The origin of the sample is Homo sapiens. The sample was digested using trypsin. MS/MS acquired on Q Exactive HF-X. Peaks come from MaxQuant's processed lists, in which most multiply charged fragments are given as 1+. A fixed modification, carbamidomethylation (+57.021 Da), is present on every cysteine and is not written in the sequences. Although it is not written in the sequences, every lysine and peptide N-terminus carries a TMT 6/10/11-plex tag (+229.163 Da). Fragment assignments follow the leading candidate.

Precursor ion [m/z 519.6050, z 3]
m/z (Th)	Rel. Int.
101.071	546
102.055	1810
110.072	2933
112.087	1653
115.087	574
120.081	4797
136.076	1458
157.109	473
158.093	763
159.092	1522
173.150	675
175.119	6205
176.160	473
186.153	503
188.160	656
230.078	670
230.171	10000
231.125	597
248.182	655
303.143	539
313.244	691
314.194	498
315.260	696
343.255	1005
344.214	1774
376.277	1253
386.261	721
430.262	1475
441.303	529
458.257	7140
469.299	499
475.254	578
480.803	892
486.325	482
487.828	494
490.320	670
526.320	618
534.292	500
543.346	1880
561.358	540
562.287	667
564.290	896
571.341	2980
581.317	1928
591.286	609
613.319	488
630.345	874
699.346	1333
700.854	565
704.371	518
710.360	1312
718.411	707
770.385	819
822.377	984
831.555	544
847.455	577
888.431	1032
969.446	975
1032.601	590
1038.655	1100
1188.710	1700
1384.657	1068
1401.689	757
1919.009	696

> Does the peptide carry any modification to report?
No reportable modification.

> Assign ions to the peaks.
102.055,immonium E
112.087,immonium R-NH3
120.081,immonium F
136.076,immonium Y
157.109,y1-H2O
158.093,y1-NH3
175.119,y1
230.171,intact tag
314.194,y2-NH3
344.214,b1
430.262,a2
458.257,b2
543.346,a3
564.290,y4-NH3
571.341,b3
581.317,y4
710.360,y5
718.411,b4
822.377,y6-NH3
847.455,b5
969.446,y7-NH3

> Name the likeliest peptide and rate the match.
NNIFEESYRR
Confidence in the match: 99%

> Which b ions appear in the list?
b1, b2, b3, b4 and b5.

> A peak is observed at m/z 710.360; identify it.
m/z 710.360 is assigned as y5, that is, the last 5 residues (ESYRR), charge 1+.

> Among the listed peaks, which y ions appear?
y1, y4 and y5.

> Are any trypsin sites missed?
Uncut after R9; total 1.